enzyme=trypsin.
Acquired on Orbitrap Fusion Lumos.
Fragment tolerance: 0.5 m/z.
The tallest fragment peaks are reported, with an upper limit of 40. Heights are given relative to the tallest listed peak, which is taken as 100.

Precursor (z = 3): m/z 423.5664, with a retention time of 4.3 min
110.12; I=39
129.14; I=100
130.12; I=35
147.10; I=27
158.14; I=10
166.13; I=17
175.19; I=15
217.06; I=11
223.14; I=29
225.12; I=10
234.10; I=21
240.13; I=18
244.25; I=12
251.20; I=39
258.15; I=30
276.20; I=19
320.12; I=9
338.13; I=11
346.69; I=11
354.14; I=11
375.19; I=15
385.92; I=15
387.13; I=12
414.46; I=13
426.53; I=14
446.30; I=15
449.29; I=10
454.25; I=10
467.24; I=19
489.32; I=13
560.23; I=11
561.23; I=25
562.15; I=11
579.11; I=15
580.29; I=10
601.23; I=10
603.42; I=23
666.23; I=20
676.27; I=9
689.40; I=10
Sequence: LHSELKDAVEK
ID confidence: 99%
Modifications: none
Chemical formula: C55H93N15O19
Calculated mass: 1267.6772 Da
Explained intensity: 54%
Backbone bonds with an ion: 9 of 10
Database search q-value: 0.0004
Neutral mass: 1267.677 Da
Fragment matches:
ion	m/z
y(1)	147.10
y(2)	276.20
y(3)	375.19
y(4)	446.30
y(5)	561.23
y(6)	689.40
b(2)	251.20
b(3)	338.13
b(4)	467.24
y(1)-H2O	129.14
y(2)-H2O	258.15
a(2)	223.14
b(4)++ or b(2)-NH3	234.10
immonium H	110.12
y(5) isotope	562.15